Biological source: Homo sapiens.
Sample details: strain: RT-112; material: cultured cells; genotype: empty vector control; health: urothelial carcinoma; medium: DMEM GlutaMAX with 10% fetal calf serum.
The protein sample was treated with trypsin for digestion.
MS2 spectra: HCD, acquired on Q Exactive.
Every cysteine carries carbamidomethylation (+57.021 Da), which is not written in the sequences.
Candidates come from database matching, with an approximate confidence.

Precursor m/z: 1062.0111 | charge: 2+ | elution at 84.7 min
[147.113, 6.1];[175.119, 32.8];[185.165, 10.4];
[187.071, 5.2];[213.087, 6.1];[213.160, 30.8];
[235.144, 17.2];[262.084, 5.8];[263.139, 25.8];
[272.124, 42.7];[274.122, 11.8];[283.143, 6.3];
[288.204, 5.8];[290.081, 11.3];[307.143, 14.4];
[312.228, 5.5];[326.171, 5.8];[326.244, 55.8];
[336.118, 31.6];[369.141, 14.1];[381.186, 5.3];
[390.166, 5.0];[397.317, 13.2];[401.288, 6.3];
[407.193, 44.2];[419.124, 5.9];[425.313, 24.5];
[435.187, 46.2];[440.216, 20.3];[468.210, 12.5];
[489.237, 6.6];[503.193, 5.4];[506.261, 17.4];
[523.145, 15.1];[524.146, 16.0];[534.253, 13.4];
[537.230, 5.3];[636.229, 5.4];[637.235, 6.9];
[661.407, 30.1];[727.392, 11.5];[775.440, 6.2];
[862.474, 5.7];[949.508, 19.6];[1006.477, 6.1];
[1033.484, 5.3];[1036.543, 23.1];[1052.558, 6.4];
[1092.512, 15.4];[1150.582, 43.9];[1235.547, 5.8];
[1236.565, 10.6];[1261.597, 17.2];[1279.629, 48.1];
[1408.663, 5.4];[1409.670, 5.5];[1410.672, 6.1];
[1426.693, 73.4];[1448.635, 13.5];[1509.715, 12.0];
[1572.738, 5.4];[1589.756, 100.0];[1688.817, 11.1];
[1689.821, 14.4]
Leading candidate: VGDYVYFENSSSNPYLIR (99%)
Modifications: none | Formula: C97H139N23O31 | Theoretical neutral mass: 2122.0007 Da | Precursor mass error: +3.3 ppm | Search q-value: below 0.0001 | Residues whose order the peaks leave open: V1-D3, P14-Y15
Matched peaks:
175.119,y1+
235.144,internal YV-CO
263.139,internal YV
272.124,b3+
288.204,y2+
336.118,internal GDY
401.288,y3+
407.193,a4+
435.187,b4+
506.261,a5+
534.253,b5+
661.407,y5+
775.440,y6+
862.474,y7+
949.508,y8+
1036.543,y9+
1150.582,y10+
1261.597,y11-H2O+
1279.629,y11+
1408.663,y12-H2O+
1409.670,y12-NH3+
1410.672,y12-NH3+ M+1
1426.693,y12+
1572.738,y13-NH3+
1589.756,y13+
1688.817,y14+
1689.821,y14+ M+1